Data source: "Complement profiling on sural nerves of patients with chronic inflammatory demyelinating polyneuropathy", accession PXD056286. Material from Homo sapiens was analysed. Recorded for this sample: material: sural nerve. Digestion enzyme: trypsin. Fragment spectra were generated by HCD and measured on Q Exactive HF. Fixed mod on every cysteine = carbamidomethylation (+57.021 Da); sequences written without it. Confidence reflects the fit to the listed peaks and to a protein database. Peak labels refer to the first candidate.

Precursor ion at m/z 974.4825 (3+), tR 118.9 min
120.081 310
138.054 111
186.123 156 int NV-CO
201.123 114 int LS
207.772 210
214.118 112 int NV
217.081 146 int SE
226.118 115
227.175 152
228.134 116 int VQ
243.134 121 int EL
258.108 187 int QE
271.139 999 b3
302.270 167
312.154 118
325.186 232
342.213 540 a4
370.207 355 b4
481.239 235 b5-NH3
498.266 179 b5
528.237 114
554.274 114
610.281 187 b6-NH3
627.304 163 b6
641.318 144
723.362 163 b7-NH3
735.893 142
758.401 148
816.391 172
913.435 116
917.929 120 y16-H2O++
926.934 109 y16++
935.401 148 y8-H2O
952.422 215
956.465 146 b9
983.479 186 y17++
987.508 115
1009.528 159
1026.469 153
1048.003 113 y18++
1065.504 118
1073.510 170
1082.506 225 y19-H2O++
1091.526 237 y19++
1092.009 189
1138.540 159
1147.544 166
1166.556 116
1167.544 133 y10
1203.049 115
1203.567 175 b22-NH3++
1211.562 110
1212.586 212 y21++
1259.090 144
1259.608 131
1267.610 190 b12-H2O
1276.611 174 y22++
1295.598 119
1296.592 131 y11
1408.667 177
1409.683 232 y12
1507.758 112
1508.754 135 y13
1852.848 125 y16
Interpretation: VGNVQELSELSEQVLETLHDAMHETL, probability 0.90
Mods: none
Theoretical neutral mass: 2920.4124 Da
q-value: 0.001
Organism: Homo sapiens
Termini: one end was not made by the enzyme